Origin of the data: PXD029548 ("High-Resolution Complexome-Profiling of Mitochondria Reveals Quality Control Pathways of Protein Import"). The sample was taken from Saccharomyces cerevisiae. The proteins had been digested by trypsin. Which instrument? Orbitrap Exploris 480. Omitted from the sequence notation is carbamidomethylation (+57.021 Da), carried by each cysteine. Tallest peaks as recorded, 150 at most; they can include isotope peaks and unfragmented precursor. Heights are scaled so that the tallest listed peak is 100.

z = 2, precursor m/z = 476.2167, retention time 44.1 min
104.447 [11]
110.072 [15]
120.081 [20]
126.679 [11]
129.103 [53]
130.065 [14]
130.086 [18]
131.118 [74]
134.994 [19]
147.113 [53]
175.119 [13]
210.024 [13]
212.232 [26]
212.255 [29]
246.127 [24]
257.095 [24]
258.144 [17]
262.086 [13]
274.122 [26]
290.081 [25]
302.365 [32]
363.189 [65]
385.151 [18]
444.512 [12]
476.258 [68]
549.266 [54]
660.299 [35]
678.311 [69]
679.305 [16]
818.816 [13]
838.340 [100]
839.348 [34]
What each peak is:
- 147.113: y(1)
- 363.189: y(3)
- 549.266: y(4)
- 678.311: y(5)
- 838.340: y(6)
- 274.122: b(2)
- 129.103: y(1)-H2O
- 130.086: y(1)-NH3
- 258.144: y(2)-H2O
- 660.299: y(5)-H2O
- 385.151: b(3)-H2O
- 246.127: a(2)
- 262.086: internal CE-CO
- 290.081: internal CE
- 839.348: y(6) isotope
Match: LCEWSEK 99%
Molecular formula: C41H62N10O14S
Bonds covered: 5 of 6
Taxon: Saccharomyces cerevisiae
Residues whose order the peaks leave open: S5-E6